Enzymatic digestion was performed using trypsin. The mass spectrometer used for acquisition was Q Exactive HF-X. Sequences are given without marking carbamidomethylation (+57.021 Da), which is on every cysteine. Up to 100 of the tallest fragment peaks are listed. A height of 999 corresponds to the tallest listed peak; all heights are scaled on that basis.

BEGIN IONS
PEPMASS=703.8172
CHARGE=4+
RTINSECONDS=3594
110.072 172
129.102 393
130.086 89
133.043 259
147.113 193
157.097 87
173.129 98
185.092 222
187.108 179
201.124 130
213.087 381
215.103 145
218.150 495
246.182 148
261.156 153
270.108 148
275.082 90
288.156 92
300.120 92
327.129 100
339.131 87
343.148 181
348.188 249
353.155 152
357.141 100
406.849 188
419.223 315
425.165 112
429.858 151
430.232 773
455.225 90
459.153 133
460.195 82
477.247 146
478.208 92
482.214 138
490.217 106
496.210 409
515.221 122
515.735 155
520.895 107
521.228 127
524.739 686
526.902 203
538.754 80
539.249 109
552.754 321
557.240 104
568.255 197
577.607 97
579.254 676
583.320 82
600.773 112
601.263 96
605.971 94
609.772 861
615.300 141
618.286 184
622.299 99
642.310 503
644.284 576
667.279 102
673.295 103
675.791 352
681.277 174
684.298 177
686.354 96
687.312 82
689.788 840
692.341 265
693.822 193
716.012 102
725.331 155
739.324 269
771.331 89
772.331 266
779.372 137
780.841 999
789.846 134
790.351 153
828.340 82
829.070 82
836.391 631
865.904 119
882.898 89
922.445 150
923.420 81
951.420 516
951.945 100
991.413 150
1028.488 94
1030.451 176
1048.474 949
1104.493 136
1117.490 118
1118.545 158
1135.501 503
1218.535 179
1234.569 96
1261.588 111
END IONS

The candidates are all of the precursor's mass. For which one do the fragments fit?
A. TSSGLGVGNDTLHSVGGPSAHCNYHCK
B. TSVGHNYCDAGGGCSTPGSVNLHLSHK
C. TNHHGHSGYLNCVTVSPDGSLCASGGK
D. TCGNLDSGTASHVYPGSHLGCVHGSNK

Selected: C, TNHHGHSGYLNCVTVSPDGSLCASGGK. b and y ions matched: 3 for A, 4 for B, 33 for C and 4 for D.

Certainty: near certain, 99%
Assigned peaks: 110.072 -> immonium H; 129.102 -> y1-H2O+; 130.086 -> y1-NH3+; 133.043 -> immonium C(cam); 147.113 -> y1+; 157.097 -> internal-SP-CO; 173.129 -> internal-VT-CO; 185.092 -> internal-SP; 187.108 -> y2-NH3+; 201.124 -> internal-VT; 213.087 -> internal-PD; 261.156 -> y3+; 270.108 -> internal-PDG; 275.082 -> internal-NC; 288.156 -> internal-TVS; 300.120 -> internal-SPD; 348.188 -> y4+; 353.155 -> b3+; 357.141 -> internal-SPDG; 406.849 -> b11+++; 419.223 -> y5+; 460.195 -> b12+++; 490.217 -> b4+; 496.210 -> b9++; 515.735 -> y11-H2O++; 524.739 -> y11++; 526.902 -> b14+++; 552.754 -> b10++; 568.255 -> y12++; 579.254 -> y6+; 600.773 -> b11-H2O++; 601.263 -> b11-NH3++; 609.772 -> b11++; 667.279 -> b6-NH3+; 681.277 -> b12-NH3++; 684.298 -> b6+; 689.788 -> b12++; 692.341 -> y7+; 739.324 -> b13++; 771.331 -> b7+; 779.372 -> y8+; 780.841 -> b14-H2O++; 789.846 -> b14++; 790.351 -> b14++ isotope; 828.340 -> b8+; 836.391 -> y9+; 882.898 -> b16++; 951.420 -> y10+; 991.413 -> b9+; 1030.451 -> y11-H2O+; 1048.474 -> y11+; 1104.493 -> b10+; 1117.490 -> b21++; 1135.501 -> y12+; 1218.535 -> b11+; 1234.569 -> y13+